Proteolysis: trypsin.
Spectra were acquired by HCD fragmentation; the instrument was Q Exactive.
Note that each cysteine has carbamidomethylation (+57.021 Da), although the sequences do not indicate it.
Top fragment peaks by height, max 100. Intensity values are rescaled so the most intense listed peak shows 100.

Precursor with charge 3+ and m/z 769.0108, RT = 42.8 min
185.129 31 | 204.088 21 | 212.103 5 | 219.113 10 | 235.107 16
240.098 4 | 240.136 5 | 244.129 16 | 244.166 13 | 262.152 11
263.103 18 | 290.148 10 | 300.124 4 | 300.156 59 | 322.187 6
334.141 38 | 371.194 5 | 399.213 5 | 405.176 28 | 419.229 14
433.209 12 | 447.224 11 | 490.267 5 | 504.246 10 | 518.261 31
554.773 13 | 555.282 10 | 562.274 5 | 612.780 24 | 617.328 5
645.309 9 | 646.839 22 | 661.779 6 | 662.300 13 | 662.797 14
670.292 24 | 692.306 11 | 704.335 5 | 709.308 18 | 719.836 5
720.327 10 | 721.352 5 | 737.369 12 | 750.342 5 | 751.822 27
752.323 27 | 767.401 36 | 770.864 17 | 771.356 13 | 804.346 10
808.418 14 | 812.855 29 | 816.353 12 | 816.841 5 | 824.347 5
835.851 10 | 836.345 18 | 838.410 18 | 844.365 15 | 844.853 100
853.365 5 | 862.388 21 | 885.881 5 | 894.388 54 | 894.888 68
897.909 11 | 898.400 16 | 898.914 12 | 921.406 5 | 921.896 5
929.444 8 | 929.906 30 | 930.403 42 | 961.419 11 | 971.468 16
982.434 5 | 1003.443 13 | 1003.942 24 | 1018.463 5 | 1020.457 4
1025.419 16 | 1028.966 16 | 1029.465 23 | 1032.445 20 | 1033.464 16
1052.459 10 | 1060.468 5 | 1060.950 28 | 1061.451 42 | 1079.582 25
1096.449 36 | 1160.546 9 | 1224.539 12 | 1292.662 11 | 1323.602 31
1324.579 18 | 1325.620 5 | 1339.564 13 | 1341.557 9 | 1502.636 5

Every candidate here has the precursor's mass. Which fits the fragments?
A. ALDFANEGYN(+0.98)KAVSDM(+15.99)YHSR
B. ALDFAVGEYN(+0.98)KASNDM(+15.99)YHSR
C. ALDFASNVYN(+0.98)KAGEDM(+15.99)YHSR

B, namely ALDFAVGEYN(+0.98)KASNDM(+15.99)YHSR. b and y ions with a match: 18 for A, 24 for B and 14 for C.

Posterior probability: 99%
Fragment matches:
262.152,y2
399.213,y3
562.274,y4
709.308,y5
824.347,y6
1025.419,y8
1096.449,y9
1224.539,y10
612.780,y10^2+
1339.564,y11
670.292,y11^2+
1502.636,y12
751.822,y12^2+
816.353,y13^2+
844.853,y14^2+
894.388,y15^2+
929.906,y16^2+
1003.443,y17^2+
1060.950,y18^2+
185.129,b2
300.156,b3
447.224,b4
518.261,b5
617.328,b6
645.309,y5-CH4SO
961.419,y8-CH4SO
1032.445,y9-CH4SO
1160.546,y10-CH4SO
661.779,y11-NH3^2+
812.855,y14-CH4SO^2+
835.851,y14-H2O^2+
836.345,y14-NH3^2+
862.388,y15-CH4SO^2+
885.881,y15-NH3^2+
897.909,y16-CH4SO^2+
419.229,a4
490.267,a5
334.141,internal DFA
433.209,internal DFAV
752.323,y12^2+ isotope
894.888,y15^2+ isotope
930.403,y16^2+ isotope
1003.942,y17^2+ isotope
1061.451,y18^2+ isotope